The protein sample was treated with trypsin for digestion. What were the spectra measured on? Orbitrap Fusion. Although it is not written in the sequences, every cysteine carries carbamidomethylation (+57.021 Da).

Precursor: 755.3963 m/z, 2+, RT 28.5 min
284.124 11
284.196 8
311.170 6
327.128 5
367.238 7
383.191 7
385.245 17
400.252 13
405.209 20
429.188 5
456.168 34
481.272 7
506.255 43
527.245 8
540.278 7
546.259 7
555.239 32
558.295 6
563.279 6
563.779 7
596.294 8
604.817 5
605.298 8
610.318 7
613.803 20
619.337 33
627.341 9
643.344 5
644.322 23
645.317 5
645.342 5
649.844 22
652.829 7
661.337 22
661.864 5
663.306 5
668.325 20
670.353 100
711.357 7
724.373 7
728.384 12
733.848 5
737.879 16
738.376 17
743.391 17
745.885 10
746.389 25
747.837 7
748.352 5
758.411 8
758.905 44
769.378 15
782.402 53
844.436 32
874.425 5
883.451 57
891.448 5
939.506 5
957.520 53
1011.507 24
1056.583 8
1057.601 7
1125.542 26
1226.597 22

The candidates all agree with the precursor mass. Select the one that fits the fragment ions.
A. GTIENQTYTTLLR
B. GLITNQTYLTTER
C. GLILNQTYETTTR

The answer is B, GLITNQTYLTTER.

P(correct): 0.99
Fragment ions: 284.196 (b3), 367.238 (b4-H2O), 383.191 (y6-NH3++), 385.245 (b4), 405.209 (y3), 481.272 (b5-H2O), 506.255 (y4), 563.279 (y9++), 563.779 (y9++ isotope), 605.298 (y10-NH3++), 610.318 (b6-NH3), 613.803 (y10++), 619.337 (y5), 627.341 (b6), 661.337 (y11-H2O++), 670.353 (y11++), 711.357 (b7-NH3), 728.384 (b7), 746.389 (parent-H2O++), 782.402 (y6), 874.425 (b8-NH3), 883.451 (y7), 891.448 (b8), 1011.507 (y8), 1125.542 (y9), 1226.597 (y10)